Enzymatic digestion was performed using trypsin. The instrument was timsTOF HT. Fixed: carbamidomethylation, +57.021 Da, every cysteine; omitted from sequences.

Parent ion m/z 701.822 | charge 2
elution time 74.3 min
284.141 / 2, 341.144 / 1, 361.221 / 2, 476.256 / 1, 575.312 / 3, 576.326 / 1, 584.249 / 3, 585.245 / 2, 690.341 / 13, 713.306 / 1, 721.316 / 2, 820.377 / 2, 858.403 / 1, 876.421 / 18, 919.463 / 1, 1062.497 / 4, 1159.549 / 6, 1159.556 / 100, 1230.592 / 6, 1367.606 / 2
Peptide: DGAPWWDVDVSR (confidence 99%)
Share of listed intensity explained: 90%
Precursor neutral mass: 1401.629 Da
Peak labels:
284.141 / 2 = internal PW, 341.144 / 1 = b4, 361.221 / 2 = y3, 476.256 / 1 = ?, 575.312 / 3 = y5, 576.326 / 1 = ?, 584.249 / 3 = ?, 585.245 / 2 = internal PWWD, 690.341 / 13 = y6, 713.306 / 1 = b6, 721.316 / 2 = ?, 820.377 / 2 = ?, 858.403 / 1 = y7-H2O, 876.421 / 18 = y7, 919.463 / 1 = ?, 1062.497 / 4 = y8, 1159.549 / 6 = ?, 1159.556 / 100 = y9, 1230.592 / 6 = y10, 1367.606 / 2 = ?